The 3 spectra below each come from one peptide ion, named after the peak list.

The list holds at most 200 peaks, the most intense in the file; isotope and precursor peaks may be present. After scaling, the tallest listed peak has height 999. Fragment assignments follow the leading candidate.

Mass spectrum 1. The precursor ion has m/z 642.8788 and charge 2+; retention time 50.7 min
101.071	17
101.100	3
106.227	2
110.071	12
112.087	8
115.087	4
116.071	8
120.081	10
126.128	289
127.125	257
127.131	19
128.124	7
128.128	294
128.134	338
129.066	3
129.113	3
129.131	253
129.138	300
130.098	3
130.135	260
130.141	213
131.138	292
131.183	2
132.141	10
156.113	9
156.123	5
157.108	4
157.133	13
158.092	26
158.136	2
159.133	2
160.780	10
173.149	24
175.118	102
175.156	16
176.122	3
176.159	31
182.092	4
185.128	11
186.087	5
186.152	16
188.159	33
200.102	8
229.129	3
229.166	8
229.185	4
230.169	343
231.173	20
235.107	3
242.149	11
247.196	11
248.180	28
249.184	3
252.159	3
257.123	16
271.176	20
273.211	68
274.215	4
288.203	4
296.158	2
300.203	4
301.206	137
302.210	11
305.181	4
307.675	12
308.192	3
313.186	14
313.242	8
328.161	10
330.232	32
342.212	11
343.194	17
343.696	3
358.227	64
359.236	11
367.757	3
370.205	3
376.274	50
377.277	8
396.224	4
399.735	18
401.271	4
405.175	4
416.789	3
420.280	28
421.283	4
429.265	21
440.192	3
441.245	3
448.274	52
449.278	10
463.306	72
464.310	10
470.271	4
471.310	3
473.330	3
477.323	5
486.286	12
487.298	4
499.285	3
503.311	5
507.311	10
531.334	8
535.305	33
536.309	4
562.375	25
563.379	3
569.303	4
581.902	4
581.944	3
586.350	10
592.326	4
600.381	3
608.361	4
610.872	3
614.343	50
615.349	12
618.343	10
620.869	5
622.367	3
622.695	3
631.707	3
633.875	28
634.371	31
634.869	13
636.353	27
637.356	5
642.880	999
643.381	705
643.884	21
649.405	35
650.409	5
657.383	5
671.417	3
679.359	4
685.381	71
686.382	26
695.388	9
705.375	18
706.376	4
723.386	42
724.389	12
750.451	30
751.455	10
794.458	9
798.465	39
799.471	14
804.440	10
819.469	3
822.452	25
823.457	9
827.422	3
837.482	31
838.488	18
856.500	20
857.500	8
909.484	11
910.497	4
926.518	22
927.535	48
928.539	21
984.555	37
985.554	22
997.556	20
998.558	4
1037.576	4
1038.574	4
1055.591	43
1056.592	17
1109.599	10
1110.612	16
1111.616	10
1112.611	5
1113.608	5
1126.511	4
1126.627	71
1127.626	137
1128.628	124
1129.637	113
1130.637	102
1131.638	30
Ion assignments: 175.12 (y1); 288.20 (y2); 359.24 (y3); 487.30 (y4); 600.38 (y5); 671.42 (y6); 856.50 (y8); 927.54 (y9); 358.23 (b1); 429.27 (b2); 486.29 (b3); 614.34 (b4); 685.38 (b5); 798.47 (b6); 926.52 (b7); 997.56 (b8); 157.11 (y1-H2O); 158.09 (y1-NH3); 271.18 (y2-NH3); 342.21 (y3-NH3); 470.27 (y4-NH3); 330.23 (a1); 401.27 (a2); 586.35 (a4); 657.38 (a5); 633.88 (precursor-H2O²⁺); 634.37 (precursor-NH3²⁺); 642.88 (precursor²⁺); 257.12 (int AGQ); 313.19 (int QAL); 328.16 (int AGQA); 370.21 (int GQAL); 441.25 (int QALQ); 101.07 (imm Q); 112.09 (imm R-NH3); 129.11 (imm R); 230.17 (cleaved tag); 126.13 (reporter); 127.13 (reporter); 127.13 (reporter); 128.12 (reporter); 128.13 (reporter); 128.13 (reporter); 129.13 (reporter); 129.14 (reporter); 130.14 (reporter); 130.14 (reporter); 131.14 (reporter); 132.14 (reporter iso1); 176.12 (y1 iso1); 231.17 (cleaved tag iso1); 615.35 (b4 iso1); 634.87 (precursor-NH3²⁺ iso1); 643.38 (precursor²⁺ iso1); 643.88 (precursor²⁺ iso2); 686.38 (b5 iso1); 799.47 (b6 iso1); 857.50 (y8 iso1); 928.54 (y9 iso1); 998.56 (b8 iso1)
Candidate: [TMT6plex]-QAGQALQALR (confident, 99%)
Precursor mass error: -6.4 ppm; Matched intensity: 72%
Probable second peptide in the scan: [TMT6plex]-AFSTSVSK[TMT6plex] (2+, m/z 642.88): 376.27 (y1); 448.27 (b2); 463.31 (y2); 535.31 (b3); 562.38 (y3); 636.35 (b4); 649.41 (y4); 723.39 (b5); 750.45 (y5); 822.45 (b6); 837.48 (y6); 909.48 (b7); 984.56 (y7)

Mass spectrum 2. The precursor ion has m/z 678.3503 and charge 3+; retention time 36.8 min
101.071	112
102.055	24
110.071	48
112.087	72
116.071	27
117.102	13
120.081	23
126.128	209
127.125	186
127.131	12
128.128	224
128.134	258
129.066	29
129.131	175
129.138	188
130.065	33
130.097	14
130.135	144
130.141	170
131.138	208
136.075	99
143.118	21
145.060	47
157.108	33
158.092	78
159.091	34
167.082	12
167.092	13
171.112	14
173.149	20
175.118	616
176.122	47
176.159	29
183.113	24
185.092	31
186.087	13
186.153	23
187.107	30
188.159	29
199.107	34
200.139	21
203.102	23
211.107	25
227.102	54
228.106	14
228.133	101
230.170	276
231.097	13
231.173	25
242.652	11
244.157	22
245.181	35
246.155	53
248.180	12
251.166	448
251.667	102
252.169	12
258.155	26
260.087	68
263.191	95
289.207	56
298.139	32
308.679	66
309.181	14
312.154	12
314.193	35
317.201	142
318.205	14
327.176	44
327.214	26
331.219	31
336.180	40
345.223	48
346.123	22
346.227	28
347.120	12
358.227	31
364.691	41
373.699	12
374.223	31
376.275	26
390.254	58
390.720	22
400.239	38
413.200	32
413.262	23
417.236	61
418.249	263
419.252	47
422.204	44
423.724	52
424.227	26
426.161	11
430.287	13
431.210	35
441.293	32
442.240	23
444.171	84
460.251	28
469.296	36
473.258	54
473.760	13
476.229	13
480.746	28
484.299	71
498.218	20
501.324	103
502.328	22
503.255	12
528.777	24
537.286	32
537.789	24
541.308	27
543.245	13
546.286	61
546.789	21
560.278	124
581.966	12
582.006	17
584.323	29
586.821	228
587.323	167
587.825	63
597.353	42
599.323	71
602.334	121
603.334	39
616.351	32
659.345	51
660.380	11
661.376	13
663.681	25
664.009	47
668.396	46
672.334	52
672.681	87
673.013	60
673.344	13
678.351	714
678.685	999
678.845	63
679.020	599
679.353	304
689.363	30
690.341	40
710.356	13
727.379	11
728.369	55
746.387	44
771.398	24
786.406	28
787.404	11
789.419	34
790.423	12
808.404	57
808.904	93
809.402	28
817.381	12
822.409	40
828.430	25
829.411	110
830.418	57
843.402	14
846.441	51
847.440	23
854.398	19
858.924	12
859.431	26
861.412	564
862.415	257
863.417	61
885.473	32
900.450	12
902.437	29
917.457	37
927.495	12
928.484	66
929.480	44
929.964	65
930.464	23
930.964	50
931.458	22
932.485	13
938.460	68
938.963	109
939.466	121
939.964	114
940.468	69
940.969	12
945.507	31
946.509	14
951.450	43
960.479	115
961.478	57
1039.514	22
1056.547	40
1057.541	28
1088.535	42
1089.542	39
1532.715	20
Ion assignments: 175.12 (y1); 331.22 (y2); 430.29 (y3); 501.32 (y4); 251.17 (y4²⁺); 616.35 (y5); 308.68 (y5²⁺); 846.44 (y7); 423.72 (y7²⁺); 945.51 (y8); 473.26 (y8²⁺); 537.29 (y9²⁺); 586.82 (y10²⁺); 808.40 (y15²⁺); 858.92 (y16²⁺); 317.20 (b1); 418.25 (b2); 602.33 (b4); 689.36 (b5); 746.39 (b6); 861.41 (b7); 960.48 (b8); 1088.54 (b9); 1532.72 (b13); 929.96 (b16²⁺); 157.11 (y1-H2O); 158.09 (y1-NH3); 314.19 (y2-NH3); 413.26 (y3-NH3); 484.30 (y4-NH3); 242.65 (y4-NH3²⁺); 599.32 (y5-NH3); 727.38 (y6-H2O); 364.69 (y6-NH3²⁺); 828.43 (y7-H2O); 829.41 (y7-NH3); 927.50 (y8-H2O); 928.48 (y8-NH3); 1056.55 (y9-NH3); 528.78 (y9-NH3²⁺); 400.24 (b2-H2O); 584.32 (b4-H2O); 728.37 (b6-H2O); 843.40 (b7-H2O); 289.21 (a1); 390.25 (a2); 932.49 (a8); 672.68 (precursor-NH3³⁺); 678.35 (precursor³⁺); 143.12 (int AV-CO); 145.06 (int SG); 167.08 (int PS-H2O); 171.11 (int AV); 185.09 (int PS); 199.11 (int TP); 200.14 (int VQ-CO); 203.10 (int TE-CO); 228.13 (int VQ); 231.10 (int TE); 260.09 (int SGD); 327.21 (int AVR); 346.12 (int TED); 347.12 (int SSGD); 442.24 (int DAVR); 444.17 (int PSSGD); 101.07 (imm Q); 102.06 (imm E); 112.09 (imm R-NH3); 230.17 (cleaved tag); 126.13 (reporter); 127.13 (reporter); 127.13 (reporter); 128.13 (reporter); 128.13 (reporter); 129.13 (reporter); 129.14 (reporter); 130.14 (reporter); 130.14 (reporter); 131.14 (reporter); 176.12 (y1 iso1); 231.17 (cleaved tag iso1); 251.67 (y4²⁺ iso1); 252.17 (y4²⁺ iso2); 309.18 (y5²⁺ iso1); 318.21 (b1 iso1); 419.25 (b2 iso1); 424.23 (y7²⁺ iso1); 473.76 (y8²⁺ iso1); 502.33 (y4 iso1); 537.79 (y9²⁺ iso1); 587.32 (y10²⁺ iso1); 587.83 (y10²⁺ iso2); 603.33 (b4 iso1); 673.01 (precursor-NH3³⁺ iso1); 673.34 (precursor-NH3³⁺ iso2); 678.69 (precursor³⁺ iso1); 679.02 (precursor³⁺ iso2); 679.35 (precursor³⁺ iso3); 808.90 (y15²⁺ iso1); 809.40 (y15²⁺ iso2); 830.42 (y7-NH3 iso1); 847.44 (y7 iso1); 862.42 (b7 iso1); 863.42 (b7 iso2); 929.48 (y8-NH3 iso1); 930.46 (b16²⁺ iso1); 930.96 (b16²⁺ iso2); 931.46 (b16²⁺ iso3); 946.51 (y8 iso1); 961.48 (b8 iso1); 1089.54 (b9 iso1)
Candidate: [TMT6plex]-STPSSGDVQVTEDAVRR (confident, 99%)
Precursor mass error: -4.8 ppm; Matched intensity: 78%

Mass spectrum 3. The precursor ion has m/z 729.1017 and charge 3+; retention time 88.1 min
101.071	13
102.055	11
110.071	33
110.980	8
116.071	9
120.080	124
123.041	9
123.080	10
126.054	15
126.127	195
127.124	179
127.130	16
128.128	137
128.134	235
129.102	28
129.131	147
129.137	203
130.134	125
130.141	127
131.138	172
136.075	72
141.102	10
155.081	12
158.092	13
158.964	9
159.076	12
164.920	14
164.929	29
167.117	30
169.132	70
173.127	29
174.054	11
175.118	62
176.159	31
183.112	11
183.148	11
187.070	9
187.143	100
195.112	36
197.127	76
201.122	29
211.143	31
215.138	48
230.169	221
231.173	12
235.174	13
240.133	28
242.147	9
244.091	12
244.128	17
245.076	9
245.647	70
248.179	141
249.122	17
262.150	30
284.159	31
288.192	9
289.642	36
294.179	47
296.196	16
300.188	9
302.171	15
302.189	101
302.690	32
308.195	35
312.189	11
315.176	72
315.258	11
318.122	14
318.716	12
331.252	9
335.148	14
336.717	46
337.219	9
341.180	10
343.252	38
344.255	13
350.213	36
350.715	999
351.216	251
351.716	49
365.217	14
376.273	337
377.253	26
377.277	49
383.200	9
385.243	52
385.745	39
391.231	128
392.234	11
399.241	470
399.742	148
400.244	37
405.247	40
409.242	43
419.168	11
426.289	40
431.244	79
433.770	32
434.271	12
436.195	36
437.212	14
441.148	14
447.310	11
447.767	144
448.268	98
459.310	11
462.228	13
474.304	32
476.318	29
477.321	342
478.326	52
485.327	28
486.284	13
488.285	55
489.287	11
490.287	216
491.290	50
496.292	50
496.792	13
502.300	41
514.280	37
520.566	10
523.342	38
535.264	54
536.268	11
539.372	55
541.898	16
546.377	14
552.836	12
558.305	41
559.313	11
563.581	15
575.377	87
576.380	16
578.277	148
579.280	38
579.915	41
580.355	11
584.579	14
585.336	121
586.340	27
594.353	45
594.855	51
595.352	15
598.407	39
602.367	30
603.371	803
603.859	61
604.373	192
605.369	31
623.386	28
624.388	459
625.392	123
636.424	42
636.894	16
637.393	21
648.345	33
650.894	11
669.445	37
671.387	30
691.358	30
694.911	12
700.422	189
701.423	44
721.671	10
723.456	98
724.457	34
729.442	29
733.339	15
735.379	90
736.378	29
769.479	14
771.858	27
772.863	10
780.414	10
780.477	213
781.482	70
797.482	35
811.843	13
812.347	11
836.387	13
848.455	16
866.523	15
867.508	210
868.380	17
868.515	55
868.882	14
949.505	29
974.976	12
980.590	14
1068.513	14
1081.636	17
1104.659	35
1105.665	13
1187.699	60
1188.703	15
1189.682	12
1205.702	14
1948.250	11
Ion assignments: 376.27 (y1); 477.32 (y2); 624.39 (y3); 723.46 (y4); 780.48 (y5); 867.51 (y6); 980.59 (y7); 1081.64 (y8); 694.91 (y11²⁺); 343.25 (b1); 490.29 (b2); 603.37 (b3); 700.42 (b4); 797.48 (b5); 1104.66 (b8); 1205.70 (b9); 459.31 (y2-H2O); 426.29 (b2-CH4SO); 539.37 (b3-CH4SO); 636.42 (b4-CH4SO); 1187.70 (b9-H2O); 315.26 (a1); 575.38 (a3); 769.48 (a5); 244.13 (int SGV); 284.16 (int TIS-H2O); 294.18 (int PLT-H2O); 302.17 (int TIS); 308.20 (int LPP); 312.19 (int PLT); 405.25 (int LPPP); 409.24 (int PPLT); 502.30 (int PPPPL); 120.08 (imm F); 230.17 (cleaved tag); 126.13 (reporter); 127.12 (reporter); 127.13 (reporter); 128.13 (reporter); 128.13 (reporter); 129.13 (reporter); 129.14 (reporter); 130.13 (reporter); 130.14 (reporter); 131.14 (reporter); 231.17 (cleaved tag iso1); 344.26 (b1 iso1); 377.28 (y1 iso1); 478.33 (y2 iso1); 491.29 (b2 iso1); 576.38 (a3 iso1); 604.37 (b3 iso1); 625.39 (y3 iso1); 701.42 (b4 iso1); 724.46 (y4 iso1); 781.48 (y5 iso1); 868.52 (y6 iso1); 1105.67 (b8 iso1); 1188.70 (b9-H2O iso1)
Candidate: [TMT6plex]-LM[Oxidation]LPPPPLTISGVFTK[TMT6plex] (confident, 99%)
Precursor mass error: -7.5 ppm; Matched intensity: 51%

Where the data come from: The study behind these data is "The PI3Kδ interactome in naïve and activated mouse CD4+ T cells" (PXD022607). The sample derives from Mus musculus. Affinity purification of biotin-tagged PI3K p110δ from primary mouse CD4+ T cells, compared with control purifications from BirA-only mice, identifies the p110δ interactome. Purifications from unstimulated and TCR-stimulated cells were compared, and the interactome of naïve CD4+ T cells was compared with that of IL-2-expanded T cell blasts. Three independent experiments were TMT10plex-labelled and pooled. Sample details: material: CD4+ T cell blasts; extract: streptavidin affinity purification; mixed: p110δ-AviTag vs control pull-down, unstimulated vs TCR-stimulated. Enzymatic digestion was performed using trypsin. Instrument used: Q Exactive Plus. Fragmentation used: HCD.